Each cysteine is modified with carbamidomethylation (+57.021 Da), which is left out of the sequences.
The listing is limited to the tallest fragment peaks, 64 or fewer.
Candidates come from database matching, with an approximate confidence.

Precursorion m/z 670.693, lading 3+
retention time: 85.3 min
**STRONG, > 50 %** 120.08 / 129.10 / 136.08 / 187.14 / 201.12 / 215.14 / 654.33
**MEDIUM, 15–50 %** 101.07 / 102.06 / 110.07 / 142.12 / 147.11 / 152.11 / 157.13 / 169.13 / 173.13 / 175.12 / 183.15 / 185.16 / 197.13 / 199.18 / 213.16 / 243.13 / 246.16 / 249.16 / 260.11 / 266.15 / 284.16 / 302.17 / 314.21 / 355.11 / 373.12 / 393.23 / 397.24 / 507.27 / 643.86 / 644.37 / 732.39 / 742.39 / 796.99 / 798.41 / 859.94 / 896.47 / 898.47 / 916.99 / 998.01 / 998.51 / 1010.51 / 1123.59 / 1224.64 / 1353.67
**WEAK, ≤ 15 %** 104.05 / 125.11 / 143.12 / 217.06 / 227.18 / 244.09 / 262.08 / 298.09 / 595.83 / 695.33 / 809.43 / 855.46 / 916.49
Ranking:
1. LTSLLEETLNKFNFARN - almost certain
Chemical formula: C90H144N24O28
Calculated mass: 2009.0582 Da
Explained intensity: 37%
Order not shown by the fragments: L1-T2, L5-E6, K11-N13, F14-N17
Explained peaks:
102.06 → immonium E
120.08 → immonium F
187.14 → a2
197.13 → b2-H2O
215.14 → b2
284.16 → b3-H2O
302.17 → b3
314.21 → int SLL
397.24 → b4-H2O
507.27 → y4
798.41 → y13++
896.47 → y7
898.47 → y15++
1010.51 → y8
1123.59 → y9
1224.64 → y10
1353.67 → y11

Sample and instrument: The sample is from Homo sapiens. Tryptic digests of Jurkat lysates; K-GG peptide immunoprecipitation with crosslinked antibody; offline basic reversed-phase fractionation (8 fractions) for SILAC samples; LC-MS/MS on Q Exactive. Sample details: extract: K-GG peptide immunoprecipitation; dose: 10 mg protein input. Peptide fragmentation: HCD.